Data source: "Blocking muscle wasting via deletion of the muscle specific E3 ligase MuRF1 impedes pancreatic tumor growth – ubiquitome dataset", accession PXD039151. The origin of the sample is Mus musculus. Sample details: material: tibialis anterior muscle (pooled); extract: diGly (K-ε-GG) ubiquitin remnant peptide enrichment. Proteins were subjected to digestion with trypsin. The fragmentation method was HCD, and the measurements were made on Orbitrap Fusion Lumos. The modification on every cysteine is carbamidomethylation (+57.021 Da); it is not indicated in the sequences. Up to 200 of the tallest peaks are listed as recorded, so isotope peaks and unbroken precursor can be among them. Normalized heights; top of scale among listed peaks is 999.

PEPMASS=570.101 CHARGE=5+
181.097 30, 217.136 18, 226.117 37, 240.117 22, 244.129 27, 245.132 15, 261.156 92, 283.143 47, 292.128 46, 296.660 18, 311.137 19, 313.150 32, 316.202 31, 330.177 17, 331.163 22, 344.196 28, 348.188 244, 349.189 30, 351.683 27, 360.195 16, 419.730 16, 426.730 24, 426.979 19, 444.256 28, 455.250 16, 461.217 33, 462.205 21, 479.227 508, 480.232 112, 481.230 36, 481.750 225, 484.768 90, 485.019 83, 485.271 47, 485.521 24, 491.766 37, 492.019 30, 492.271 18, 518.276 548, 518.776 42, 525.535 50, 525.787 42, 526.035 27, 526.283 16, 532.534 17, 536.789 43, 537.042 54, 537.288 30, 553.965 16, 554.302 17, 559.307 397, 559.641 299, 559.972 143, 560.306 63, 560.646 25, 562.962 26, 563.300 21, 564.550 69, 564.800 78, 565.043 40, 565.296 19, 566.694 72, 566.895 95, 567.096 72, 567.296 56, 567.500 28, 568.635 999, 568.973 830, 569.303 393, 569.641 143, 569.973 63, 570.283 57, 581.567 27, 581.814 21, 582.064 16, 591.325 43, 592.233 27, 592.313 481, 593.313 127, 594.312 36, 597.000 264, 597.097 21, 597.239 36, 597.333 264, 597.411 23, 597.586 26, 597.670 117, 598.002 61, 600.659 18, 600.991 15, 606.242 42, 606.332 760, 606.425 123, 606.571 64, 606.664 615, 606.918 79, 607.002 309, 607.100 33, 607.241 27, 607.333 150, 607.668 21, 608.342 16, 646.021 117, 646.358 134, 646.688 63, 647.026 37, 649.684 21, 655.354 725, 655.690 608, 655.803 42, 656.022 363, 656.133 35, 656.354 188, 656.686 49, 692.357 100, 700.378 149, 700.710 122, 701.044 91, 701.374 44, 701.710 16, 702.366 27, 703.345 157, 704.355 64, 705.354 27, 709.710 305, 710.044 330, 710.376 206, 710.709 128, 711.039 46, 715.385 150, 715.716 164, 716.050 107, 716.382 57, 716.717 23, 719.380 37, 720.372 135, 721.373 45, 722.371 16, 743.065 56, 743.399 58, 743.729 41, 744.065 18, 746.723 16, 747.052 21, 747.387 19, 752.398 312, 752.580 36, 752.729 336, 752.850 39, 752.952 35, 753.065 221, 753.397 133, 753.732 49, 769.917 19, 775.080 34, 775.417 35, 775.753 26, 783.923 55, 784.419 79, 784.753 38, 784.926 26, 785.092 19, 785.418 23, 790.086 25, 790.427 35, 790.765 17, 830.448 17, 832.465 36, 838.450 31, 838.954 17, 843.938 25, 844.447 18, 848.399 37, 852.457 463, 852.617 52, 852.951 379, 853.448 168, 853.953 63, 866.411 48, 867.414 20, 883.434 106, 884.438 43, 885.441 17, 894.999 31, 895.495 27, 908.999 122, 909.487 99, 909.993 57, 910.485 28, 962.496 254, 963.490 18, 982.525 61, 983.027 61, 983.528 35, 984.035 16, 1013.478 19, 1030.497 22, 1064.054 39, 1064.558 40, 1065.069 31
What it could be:
  SRVTFQLKAERSYHIFYQIMSNK - confident
PTMs: none; Chemical formula: C129H200N36O35S; Monoisotopic mass: 2845.4698 Da; Explained intensity: 53%; Backbone bonds with an ion: 14 of 22; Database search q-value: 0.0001; Residues the ladder does not order: S1-T4, K8-E10, R11-Y13, N22-K23
Marked peaks:
* 261.16 = y2
* 348.19 = y3
* 479.23 = y4
* 240.12 = y4²⁺
* 592.31 = y5
* 296.66 = y5²⁺
* 720.37 = y6
* 883.43 = y7
* 1030.50 = y8
* 843.94 = y13²⁺
* 444.26 = b4
* 591.33 = b5
* 719.38 = b6
* 360.20 = b6²⁺
* 832.47 = b7
* 783.92 = b13²⁺
* 852.46 = b14²⁺
* 909.00 = b15²⁺
* 606.33 = b15³⁺
* 982.53 = b16²⁺
* 655.35 = b16³⁺
* 1064.05 = b17²⁺
* 709.71 = b17³⁺
* 752.40 = b18³⁺
* 790.09 = b19³⁺
* 244.13 = y2-NH3
* 330.18 = y3-H2O
* 331.16 = y3-NH3
* 461.22 = y4-H2O
* 462.21 = y4-NH3
* 703.35 = y6-NH3
* 866.41 = y7-NH3
* 1013.48 = y8-NH3
* 702.37 = b6-NH3
* 351.68 = b6-NH3²⁺
* 566.69 = p-NH3⁵⁺
* 217.14 = IM-CO internal
* 245.13 = IM internal
* 283.14 = FY-CO internal
* 292.13 = YQ internal
* 311.14 = FY internal
* 349.19 = y3 M+1
* 480.23 = y4 M+1
* 566.90 = p-NH3⁵⁺ M+1
* 567.10 = p-NH3⁵⁺ M+2
* 567.30 = p-NH3⁵⁺ M+3
* 593.31 = y5 M+1
* 594.31 = y5 M+2
* 606.66 = b15³⁺ M+1
* 607.00 = b15³⁺ M+2
* 607.33 = b15³⁺ M+3
* 655.69 = b16³⁺ M+1
* 656.02 = b16³⁺ M+2
* 656.35 = b16³⁺ M+3
* 704.36 = y6-NH3 M+1
* 705.35 = y6-NH3 M+2
* 710.04 = b17³⁺ M+1
* 710.38 = b17³⁺ M+2
* 710.71 = b17³⁺ M+3
* 721.37 = y6 M+1
* 722.37 = y6 M+2
* 752.73 = b18³⁺ M+1
* 753.07 = b18³⁺ M+2
* 753.40 = b18³⁺ M+3
* 784.42 = b13²⁺ M+1
* 784.93 = b13²⁺ M+2
* 790.43 = b19³⁺ M+1
* 790.77 = b19³⁺ M+2
* 844.45 = y13²⁺ M+1
* 852.95 = b14²⁺ M+1
* 853.45 = b14²⁺ M+2
* 853.95 = b14²⁺ M+3
* 867.41 = y7-NH3 M+1
* 884.44 = y7 M+1
* 885.44 = y7 M+2
* 983.03 = b16²⁺ M+1
* 983.53 = b16²⁺ M+2
* 984.04 = b16²⁺ M+3
* 1064.56 = b17²⁺ M+1
* 1065.07 = b17²⁺ M+2